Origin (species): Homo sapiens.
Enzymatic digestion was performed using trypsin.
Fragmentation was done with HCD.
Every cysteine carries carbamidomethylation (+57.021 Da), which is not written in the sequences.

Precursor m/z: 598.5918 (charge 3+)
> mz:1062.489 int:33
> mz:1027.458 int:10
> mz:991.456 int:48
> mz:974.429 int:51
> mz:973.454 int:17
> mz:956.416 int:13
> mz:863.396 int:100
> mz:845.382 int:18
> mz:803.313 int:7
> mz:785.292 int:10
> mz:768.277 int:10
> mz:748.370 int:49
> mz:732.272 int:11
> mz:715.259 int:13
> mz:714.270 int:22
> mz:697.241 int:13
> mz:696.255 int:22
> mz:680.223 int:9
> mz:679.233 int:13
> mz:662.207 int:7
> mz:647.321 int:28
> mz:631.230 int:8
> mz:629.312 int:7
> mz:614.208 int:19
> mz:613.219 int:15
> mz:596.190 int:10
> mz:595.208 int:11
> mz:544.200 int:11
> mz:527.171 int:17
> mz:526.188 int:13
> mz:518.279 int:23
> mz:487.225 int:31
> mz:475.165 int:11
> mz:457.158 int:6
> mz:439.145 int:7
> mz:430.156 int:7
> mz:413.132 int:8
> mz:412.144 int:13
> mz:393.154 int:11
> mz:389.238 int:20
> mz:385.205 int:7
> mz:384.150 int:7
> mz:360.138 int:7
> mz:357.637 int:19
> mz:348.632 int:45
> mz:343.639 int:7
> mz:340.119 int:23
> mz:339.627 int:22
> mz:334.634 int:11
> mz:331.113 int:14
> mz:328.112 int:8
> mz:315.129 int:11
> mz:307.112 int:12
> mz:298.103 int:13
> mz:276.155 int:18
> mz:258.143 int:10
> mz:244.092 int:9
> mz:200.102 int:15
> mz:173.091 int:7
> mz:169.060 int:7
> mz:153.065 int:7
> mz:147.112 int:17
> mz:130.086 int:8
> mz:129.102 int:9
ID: QGEDNSTAQDTEELEK
Estimated confidence: 99%
Backbone bonds with an ion: 13 of 15
From protein: Protein LYRIC (MTDH, Q86UE4)
Location: 452-467
Protein's organism: Homo sapiens
Order taken from the database: Q1-E3
Marked peaks: 863.40 is y7 | 974.43 is y8-NH3 | 748.37 is y6 | 991.46 is y8 | 1062.49 is y9 | 487.23 is y8-H2O 2+ | 647.32 is y5 | 518.28 is y4 | 714.27 is b7-H2O | 389.24 is y3 | 614.21 is b6-NH3 | 845.38 is y7-H2O | 276.16 is y2 | 527.17 is b5-NH3 | 147.11 is y1 | 973.45 is y8-H2O | 613.22 is b6-H2O | 200.10 is AQ internal | 298.10 is b3-NH3 | 526.19 is b5-H2O | 412.14 is b4-H2O | 544.20 is b5 | 475.17 is DTEE internal | 315.13 is b3 | 732.27 is b7 | 258.14 is y2-H2O | 129.10 is y1-H2O | 244.09 is QD internal | 631.23 is b6 | 413.13 is b4-NH3 | 130.09 is y1-NH3 | 360.14 is TEE internal | 173.09 is TA internal | 430.16 is b4 | 169.06 is b2-NH3 | 629.31 is y5-H2O | 803.31 is b8